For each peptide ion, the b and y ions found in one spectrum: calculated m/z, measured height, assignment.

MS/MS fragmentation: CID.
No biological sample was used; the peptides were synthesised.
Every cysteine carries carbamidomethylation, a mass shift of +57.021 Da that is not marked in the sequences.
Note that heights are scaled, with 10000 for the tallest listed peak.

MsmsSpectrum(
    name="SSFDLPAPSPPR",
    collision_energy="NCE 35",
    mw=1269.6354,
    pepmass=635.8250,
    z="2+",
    ions=[(369.224, 1200, "y3"), (417.745, 200, "y8++"), (437.167, 500, "b4"), (456.257, 100, "y4"), (548.793, 700, "y10++"), (550.251, 4500, "b5"), (553.309, 2500, "y5"), (624.346, 300, "y6"), (718.341, 1200, "b7"), (721.399, 10000, "y7"), (834.483, 400, "y8"), (902.425, 1200, "b9"), (949.510, 400, "y9")]
)

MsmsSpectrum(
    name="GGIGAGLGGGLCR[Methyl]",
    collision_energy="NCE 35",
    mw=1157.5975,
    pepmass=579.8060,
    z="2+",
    ions=[(189.135, 300, "y1"), (228.134, 200, "b3"), (285.156, 400, "b4"), (349.165, 900, "y2"), (356.193, 1200, "b5"), (373.703, 100, "y7++"), (402.213, 200, "y8++"), (413.214, 600, "b6"), (437.732, 300, "y9++"), (462.249, 600, "y3"), (466.243, 2300, "y10++"), (519.271, 1100, "y4"), (522.785, 1700, "y11++"), (526.298, 2300, "b7"), (551.295, 2700, "y12++"), (576.292, 300, "y5"), (633.314, 10000, "y6"), (640.341, 500, "b9"), (697.363, 300, "b10"), (746.398, 1899, "y7"), (803.419, 4500, "y8"), (810.447, 400, "b11"), (874.456, 900, "y9"), (931.478, 1100, "y10"), (970.477, 500, "b12")]
)

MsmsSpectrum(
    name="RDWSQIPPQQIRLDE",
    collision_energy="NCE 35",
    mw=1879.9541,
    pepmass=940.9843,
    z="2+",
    ions=[(272.135, 200, "b2"), (645.357, 200, "y5"), (673.305, 600, "b5"), (753.402, 500, "b12++"), (773.415, 200, "y6"), (786.389, 1700, "b6"), (809.944, 300, "b13++"), (867.458, 10000, "b14++"), (883.442, 200, "b7"), (901.474, 300, "y7"), (998.527, 200, "y8"), (1095.579, 1801, "y9"), (1108.553, 200, "b9"), (1208.663, 200, "y10"), (1236.612, 100, "b10"), (1349.696, 100, "b11"), (1423.754, 100, "y12"), (1609.833, 800, "y13")]
)

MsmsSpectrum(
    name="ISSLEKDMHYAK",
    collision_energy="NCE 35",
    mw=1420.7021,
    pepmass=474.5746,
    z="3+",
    ions=[(147.113, 100, "y1"), (201.123, 900, "b2"), (259.640, 200, "y4++"), (325.160, 3000, "y5++"), (381.213, 400, "y3"), (382.673, 200, "y6++"), (387.206, 200, "b7++"), (446.721, 600, "y7++"), (452.726, 300, "b8++"), (511.242, 400, "y8++"), (518.272, 600, "y4"), (521.255, 200, "b9++"), (530.282, 100, "b5"), (567.784, 800, "y9++"), (602.787, 700, "b10++"), (611.300, 9102, "y10++"), (638.306, 400, "b11++"), (649.313, 200, "y5"), (654.816, 10000, "y11++"), (764.340, 200, "y6"), (773.404, 1300, "b7")]
)

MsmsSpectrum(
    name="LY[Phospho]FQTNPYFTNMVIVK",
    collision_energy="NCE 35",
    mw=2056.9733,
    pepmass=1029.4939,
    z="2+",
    ions=[(357.121, 500, "b2"), (359.265, 400, "y3"), (458.334, 300, "y4"), (476.270, 100, "y8++"), (504.189, 700, "b3"), (557.802, 100, "y9++"), (589.374, 300, "y5"), (606.328, 200, "y10++"), (632.248, 900, "b4"), (663.350, 100, "y11++"), (703.417, 700, "y6"), (713.874, 200, "y12++"), (733.296, 400, "b5"), (804.465, 900, "y7"), (847.339, 2700, "b6"), (851.437, 700, "y14++"), (944.391, 800, "b7"), (951.533, 1200, "y8"), (972.952, 800, "y15++"), (1107.455, 600, "b8"), (1114.597, 600, "y9"), (1211.649, 10000, "y10"), (1254.523, 600, "b9"), (1325.692, 2500, "y11"), (1355.571, 200, "b10"), (1426.740, 1500, "y12"), (1469.614, 100, "b11"), (1554.798, 200, "y13"), (1600.654, 200, "b12"), (1699.723, 700, "b13"), (1701.867, 500, "y14"), (1812.807, 400, "b14"), (1911.875, 400, "b15")]
)

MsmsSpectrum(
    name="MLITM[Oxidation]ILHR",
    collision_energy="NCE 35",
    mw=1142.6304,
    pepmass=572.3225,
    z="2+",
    ions=[(175.119, 1600, "y1"), (245.132, 3799, "b2"), (269.677, 200, "y4++"), (312.178, 5498, "y2"), (343.194, 700, "y5++"), (358.216, 1500, "b3"), (393.718, 2100, "y6++"), (425.262, 3501, "y3"), (450.260, 9702, "y7++"), (459.264, 1600, "b4"), (485.267, 300, "b8++"), (506.802, 2300, "y8++"), (538.346, 3000, "y4"), (606.299, 1000, "b5"), (685.381, 3101, "y5"), (719.383, 1801, "b6"), (786.429, 10000, "y6"), (832.467, 1700, "b7"), (899.513, 6401, "y7"), (969.526, 3501, "b8"), (1012.597, 600, "y8")]
)

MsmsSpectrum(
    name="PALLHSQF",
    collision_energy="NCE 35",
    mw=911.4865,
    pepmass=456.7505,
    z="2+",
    ions=[(166.086, 2903, "y1"), (169.097, 3225, "b2"), (266.666, 323, "b5++"), (282.181, 1936, "b3"), (294.145, 645, "y2"), (310.182, 968, "b6++"), (374.211, 10000, "b7++"), (381.177, 2258, "y3"), (395.265, 1290, "b4"), (518.236, 2258, "y4"), (532.324, 5483, "b5"), (619.356, 1290, "b6"), (631.320, 2258, "y5"), (744.404, 5483, "y6"), (747.415, 3547, "b7"), (815.441, 1936, "y7")]
)

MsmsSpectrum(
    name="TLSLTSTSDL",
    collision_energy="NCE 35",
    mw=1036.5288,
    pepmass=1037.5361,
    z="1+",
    ions=[(516.303, 1500, "b5"), (522.241, 200, "y5"), (603.335, 900, "b6"), (623.288, 2700, "y6"), (704.383, 1100, "b7"), (736.372, 1400, "y7"), (791.415, 1300, "b8"), (823.404, 2600, "y8"), (906.441, 10000, "b9")]
)